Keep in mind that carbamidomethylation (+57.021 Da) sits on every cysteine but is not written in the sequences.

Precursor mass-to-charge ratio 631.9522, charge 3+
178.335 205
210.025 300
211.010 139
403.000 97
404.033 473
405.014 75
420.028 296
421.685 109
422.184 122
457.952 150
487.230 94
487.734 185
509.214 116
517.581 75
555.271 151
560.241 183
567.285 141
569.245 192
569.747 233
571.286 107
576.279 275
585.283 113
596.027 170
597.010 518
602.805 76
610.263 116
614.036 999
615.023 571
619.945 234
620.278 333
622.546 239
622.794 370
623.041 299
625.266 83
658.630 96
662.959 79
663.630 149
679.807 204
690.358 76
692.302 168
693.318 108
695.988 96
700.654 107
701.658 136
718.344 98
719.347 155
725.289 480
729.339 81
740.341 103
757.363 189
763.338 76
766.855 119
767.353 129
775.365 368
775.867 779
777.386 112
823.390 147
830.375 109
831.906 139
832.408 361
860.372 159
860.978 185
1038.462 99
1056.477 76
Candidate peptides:
1. QGIANSWPDSIDTSCSR [90%]
Elemental formula: C77H120N24O30S; Precursor error: +1.3 ppm; Intensity explained: 15%; From protein: Uncharacterized epimerase/dehydratase SAV0553 (SAV0553, Q99W56); Residues: 273-289; Species: Staphylococcus aureus; Order taken from the database: Q1-S6, P8-S10, C15-R17
Identified fragments:
- 422.184: y3
- 509.214: y4
- 610.263: y5
- 725.289: y6
- 569.245: y10(2+)
- 571.286: b6
- 757.363: b7
- 1056.477: b10
- 560.241: y10-18(2+)
- 740.341: b7-17
- 1038.462: b10-18
- 569.747: y10(2+) M+1

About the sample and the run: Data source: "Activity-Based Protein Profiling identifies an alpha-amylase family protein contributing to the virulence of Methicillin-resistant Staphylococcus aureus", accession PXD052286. Source organism: Staphylococcus aureus. Activity-based protein profiling was used to find active retaining glycosidases in methicillin-resistant Staphylococcus aureus as possible drug targets. Live USA300 JE2 cells were labelled with a cocktail of three biotinylated glycosidase probes or with DMSO vehicle, in three biological replicates, and the probe-bound proteins were enriched on streptavidin and identified by LC-MS/MS. Candidate enzymes were then tested by CRISPRi silencing for growth, biofilm formation and virulence. Conditions of this sample: strain: USA300 JE2; material: cells; medium: tryptic soy agar with 100 mM MgCl2; time: 24 h growth; extract: streptavidin enrichment of probe-labelled proteins. Enzymatic digestion was performed using trypsin. Instrument = LTQ Orbitrap; fragmentation = CID.